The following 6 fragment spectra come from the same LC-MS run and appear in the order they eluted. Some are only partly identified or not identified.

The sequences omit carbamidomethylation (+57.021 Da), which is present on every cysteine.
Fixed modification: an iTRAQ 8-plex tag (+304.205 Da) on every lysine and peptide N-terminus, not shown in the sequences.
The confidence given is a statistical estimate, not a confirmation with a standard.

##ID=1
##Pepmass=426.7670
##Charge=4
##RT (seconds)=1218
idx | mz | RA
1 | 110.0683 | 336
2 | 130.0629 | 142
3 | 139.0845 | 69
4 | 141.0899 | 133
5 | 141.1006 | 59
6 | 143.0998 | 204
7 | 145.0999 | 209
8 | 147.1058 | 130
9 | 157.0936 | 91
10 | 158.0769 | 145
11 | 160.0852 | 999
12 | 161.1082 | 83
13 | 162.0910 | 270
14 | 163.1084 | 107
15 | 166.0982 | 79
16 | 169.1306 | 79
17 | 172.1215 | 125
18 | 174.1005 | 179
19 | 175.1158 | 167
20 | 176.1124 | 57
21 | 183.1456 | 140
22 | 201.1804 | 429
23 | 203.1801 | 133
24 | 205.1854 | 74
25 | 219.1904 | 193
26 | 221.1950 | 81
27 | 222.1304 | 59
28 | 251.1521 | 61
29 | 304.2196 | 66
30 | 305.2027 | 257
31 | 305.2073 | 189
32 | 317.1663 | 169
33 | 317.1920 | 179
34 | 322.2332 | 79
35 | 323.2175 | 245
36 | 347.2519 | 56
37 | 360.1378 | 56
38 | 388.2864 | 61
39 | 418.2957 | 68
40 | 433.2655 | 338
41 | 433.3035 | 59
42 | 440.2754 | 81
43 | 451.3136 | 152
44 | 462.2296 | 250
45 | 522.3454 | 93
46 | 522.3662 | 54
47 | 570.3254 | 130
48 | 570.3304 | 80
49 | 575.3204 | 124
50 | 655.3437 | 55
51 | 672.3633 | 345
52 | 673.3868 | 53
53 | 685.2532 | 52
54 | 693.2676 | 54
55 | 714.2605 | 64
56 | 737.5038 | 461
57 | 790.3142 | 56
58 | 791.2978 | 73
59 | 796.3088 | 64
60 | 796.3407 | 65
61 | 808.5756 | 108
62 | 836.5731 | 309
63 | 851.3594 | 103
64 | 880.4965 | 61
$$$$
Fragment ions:
175.1158  y1 +R
462.2296  y4 +GTE
575.3204  y5 +I
672.3633  y6 +P
737.5038  b1 +K
836.5731  b2 +V
655.3437  y6-NH3
808.5756  a2
Interpretation: KVPVPIGTER [moderate]

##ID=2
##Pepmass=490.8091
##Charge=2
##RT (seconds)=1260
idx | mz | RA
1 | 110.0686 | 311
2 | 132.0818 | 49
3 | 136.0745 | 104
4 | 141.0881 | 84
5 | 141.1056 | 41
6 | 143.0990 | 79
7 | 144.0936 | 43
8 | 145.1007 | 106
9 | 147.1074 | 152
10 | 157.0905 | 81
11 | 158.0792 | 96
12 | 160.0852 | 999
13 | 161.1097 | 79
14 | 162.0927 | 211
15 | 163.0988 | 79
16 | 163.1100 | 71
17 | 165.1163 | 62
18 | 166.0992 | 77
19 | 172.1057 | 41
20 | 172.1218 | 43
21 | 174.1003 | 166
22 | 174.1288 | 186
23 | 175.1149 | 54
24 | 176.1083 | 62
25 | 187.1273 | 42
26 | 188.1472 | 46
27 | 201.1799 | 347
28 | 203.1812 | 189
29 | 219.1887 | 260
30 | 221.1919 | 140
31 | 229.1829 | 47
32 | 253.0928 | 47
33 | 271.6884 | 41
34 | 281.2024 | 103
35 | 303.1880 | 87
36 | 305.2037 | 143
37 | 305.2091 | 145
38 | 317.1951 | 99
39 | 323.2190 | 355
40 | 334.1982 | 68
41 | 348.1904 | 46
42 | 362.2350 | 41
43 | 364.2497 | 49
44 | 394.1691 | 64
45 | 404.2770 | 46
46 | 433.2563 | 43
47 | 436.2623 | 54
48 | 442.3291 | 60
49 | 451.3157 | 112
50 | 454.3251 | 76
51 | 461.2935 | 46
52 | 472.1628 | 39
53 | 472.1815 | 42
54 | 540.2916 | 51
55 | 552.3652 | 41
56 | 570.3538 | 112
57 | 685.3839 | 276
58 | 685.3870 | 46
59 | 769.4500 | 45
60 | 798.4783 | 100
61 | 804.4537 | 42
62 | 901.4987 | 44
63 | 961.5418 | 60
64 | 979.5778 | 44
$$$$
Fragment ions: no assignments
Interpretation: not identified

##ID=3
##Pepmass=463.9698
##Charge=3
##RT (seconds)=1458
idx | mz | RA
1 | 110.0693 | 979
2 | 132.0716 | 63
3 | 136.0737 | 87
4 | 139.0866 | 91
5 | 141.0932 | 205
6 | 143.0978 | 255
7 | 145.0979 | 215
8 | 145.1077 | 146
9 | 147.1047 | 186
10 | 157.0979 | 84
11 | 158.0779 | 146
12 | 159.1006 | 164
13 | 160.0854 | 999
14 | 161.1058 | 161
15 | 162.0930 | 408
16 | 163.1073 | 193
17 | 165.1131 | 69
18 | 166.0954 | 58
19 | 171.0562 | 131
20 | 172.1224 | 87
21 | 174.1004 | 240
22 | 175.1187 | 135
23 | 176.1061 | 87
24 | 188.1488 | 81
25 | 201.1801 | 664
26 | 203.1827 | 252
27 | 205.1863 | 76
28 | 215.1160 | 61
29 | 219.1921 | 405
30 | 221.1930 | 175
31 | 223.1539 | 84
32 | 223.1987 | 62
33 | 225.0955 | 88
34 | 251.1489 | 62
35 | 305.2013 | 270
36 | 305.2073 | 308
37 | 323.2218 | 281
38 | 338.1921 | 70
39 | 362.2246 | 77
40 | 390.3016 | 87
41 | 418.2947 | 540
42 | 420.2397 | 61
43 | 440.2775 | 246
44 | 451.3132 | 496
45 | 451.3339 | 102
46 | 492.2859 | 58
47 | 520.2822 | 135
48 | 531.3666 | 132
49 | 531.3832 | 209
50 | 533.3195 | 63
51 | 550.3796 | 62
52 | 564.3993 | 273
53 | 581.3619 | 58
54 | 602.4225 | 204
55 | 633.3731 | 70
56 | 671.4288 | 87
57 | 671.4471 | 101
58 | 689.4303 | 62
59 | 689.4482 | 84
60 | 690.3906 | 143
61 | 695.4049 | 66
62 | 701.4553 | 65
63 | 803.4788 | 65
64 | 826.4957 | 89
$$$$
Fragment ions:
451.3132  y1 +K
564.3993  y2 +L
701.4553  y3 +H
418.2947  b1 +L
531.3832  b2 +L
602.4225  b3 +A
689.4482  b4 +S
826.4957  b5 +H
671.4471  b4-H2O
390.3016  a1
110.0693  H immonium
Interpretation: LLASHLK [moderate]

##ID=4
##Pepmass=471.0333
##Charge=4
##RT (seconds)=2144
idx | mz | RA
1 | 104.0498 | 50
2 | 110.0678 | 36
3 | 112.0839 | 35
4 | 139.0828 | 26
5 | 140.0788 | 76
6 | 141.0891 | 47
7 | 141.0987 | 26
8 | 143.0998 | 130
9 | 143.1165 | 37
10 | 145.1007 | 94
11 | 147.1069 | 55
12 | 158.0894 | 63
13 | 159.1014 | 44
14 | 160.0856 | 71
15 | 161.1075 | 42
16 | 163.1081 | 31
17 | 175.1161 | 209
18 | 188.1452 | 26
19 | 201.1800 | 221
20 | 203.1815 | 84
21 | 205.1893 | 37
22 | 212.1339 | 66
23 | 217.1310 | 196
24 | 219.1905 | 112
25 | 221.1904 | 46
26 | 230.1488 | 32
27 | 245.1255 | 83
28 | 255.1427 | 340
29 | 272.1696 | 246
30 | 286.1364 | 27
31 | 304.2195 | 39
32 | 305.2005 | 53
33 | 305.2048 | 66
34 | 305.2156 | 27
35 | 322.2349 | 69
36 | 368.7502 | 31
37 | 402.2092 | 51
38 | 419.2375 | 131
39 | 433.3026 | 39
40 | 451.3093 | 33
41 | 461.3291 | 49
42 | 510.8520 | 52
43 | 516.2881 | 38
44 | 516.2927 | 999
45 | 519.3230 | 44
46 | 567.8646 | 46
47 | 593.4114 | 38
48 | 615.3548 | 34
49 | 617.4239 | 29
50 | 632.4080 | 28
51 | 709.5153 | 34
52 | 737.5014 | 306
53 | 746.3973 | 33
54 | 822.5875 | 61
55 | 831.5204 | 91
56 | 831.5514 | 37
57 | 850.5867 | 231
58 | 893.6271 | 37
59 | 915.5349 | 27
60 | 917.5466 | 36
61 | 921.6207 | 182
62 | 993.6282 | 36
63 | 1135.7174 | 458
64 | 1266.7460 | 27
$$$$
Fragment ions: no assignments
Interpretation: no confident match

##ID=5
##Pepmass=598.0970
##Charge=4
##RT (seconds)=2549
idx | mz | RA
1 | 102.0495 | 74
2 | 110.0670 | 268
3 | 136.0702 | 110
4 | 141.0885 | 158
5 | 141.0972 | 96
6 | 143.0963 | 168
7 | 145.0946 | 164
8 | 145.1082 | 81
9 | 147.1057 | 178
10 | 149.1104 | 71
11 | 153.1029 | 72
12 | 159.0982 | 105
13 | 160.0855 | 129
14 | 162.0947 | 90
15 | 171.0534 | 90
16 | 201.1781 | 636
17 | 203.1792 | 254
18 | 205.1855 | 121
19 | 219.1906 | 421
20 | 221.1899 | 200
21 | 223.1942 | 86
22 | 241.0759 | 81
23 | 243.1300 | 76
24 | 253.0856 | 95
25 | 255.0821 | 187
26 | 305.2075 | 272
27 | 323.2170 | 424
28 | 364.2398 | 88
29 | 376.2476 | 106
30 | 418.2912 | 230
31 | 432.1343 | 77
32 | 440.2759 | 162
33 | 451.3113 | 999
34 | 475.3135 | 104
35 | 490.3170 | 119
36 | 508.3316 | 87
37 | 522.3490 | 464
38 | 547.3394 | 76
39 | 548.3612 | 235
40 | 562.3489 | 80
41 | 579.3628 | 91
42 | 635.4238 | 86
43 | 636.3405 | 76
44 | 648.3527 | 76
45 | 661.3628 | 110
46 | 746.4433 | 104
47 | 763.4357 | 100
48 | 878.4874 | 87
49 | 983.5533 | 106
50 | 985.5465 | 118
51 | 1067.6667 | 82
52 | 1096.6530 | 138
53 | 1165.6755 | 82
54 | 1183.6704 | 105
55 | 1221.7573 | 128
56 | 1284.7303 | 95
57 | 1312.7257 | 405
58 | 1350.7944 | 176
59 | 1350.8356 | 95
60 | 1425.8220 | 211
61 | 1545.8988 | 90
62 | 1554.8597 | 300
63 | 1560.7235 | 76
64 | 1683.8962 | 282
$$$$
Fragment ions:
451.3113  y1 +K
522.3490  y2 +A
418.2912  b1 +L
490.3170  b3++ +EK
1221.7573  b5 +LE
1350.7944  b6 +E
562.3489  y3-NH3
305.2075  tag ion
Interpretation: LEKLEEITMDGAK [strong]

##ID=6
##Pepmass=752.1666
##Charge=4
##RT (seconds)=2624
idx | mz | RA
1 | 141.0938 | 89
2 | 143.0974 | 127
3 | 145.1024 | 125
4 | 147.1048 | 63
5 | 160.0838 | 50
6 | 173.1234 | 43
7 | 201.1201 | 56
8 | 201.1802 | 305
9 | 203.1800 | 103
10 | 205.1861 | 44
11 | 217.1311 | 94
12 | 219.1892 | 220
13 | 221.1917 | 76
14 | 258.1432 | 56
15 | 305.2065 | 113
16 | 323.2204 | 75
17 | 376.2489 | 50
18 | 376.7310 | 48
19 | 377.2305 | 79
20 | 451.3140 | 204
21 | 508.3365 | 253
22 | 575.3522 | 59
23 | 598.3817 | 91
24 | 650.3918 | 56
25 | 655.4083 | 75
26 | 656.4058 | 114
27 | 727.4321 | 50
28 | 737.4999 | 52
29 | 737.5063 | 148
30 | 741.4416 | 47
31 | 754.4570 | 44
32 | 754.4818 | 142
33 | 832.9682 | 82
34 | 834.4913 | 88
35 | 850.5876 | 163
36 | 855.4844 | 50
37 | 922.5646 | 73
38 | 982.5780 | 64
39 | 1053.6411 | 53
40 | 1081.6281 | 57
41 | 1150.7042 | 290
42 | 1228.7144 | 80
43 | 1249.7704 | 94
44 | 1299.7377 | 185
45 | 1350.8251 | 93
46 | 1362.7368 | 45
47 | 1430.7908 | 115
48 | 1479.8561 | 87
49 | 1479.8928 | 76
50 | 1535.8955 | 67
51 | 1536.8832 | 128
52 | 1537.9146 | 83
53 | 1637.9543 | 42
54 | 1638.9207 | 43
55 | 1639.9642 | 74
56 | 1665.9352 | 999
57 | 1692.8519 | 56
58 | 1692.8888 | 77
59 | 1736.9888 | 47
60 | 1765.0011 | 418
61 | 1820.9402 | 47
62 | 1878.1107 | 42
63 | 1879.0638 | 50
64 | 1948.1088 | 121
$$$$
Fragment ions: no assignments
Interpretation: not identified

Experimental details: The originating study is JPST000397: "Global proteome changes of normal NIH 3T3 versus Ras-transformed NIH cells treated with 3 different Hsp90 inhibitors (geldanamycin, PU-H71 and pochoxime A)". Taxon: Mus musculus. Proteins were proteolysed with trypsin. Analysis was carried out on TripleTOF 5600.